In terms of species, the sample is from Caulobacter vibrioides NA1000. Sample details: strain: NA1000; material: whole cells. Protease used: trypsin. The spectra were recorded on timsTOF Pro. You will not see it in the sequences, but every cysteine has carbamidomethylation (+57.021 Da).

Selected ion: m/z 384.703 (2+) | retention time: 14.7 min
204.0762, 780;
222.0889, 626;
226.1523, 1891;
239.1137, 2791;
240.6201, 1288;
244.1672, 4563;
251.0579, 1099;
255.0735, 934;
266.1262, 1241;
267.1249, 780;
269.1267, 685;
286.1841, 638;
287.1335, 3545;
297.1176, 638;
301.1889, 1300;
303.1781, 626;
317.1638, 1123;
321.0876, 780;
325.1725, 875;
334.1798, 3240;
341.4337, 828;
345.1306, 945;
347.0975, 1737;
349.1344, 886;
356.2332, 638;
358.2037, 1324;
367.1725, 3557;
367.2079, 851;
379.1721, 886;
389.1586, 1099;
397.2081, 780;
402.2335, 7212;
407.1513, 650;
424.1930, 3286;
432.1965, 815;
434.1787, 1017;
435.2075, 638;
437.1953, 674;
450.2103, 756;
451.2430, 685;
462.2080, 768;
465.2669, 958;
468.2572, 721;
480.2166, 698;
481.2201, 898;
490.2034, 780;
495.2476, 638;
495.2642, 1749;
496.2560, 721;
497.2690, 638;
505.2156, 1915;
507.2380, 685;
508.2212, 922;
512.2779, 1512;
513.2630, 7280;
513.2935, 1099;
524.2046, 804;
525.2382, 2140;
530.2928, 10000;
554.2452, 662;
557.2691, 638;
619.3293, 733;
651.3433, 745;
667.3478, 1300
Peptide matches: {"THQTGPK": 0.98}
Modified residues: none; Theoretical neutral mass: 767.3926 Da; Protein: Succinate--CoA ligase [ADP-forming] subunit beta (sucC, B8GYZ1); Organism: Caulobacter vibrioides; Cleavage: one end was not made by the enzyme
Peak identities: 239.1137 [b2]; 244.1672 [y2]; 266.1262 [int(HQ)]; 269.1267 [int(QTG-H2O)]; 287.1335 [int(QTG)]; 301.1889 [y3]; 325.1725 [y6-H2O(2+)]; 334.1798 [y6(2+)]; 367.1725 [b3]; 402.2335 [y4]; 424.1930 [int(HQTG)]; 450.2103 [b4-H2O]; 507.2380 [b5-H2O]; 508.2212 [b5-NH3]; 512.2779 [y5-H2O]; 513.2630 [y5-NH3]; 525.2382 [b5]; 530.2928 [y5]; 667.3478 [y6]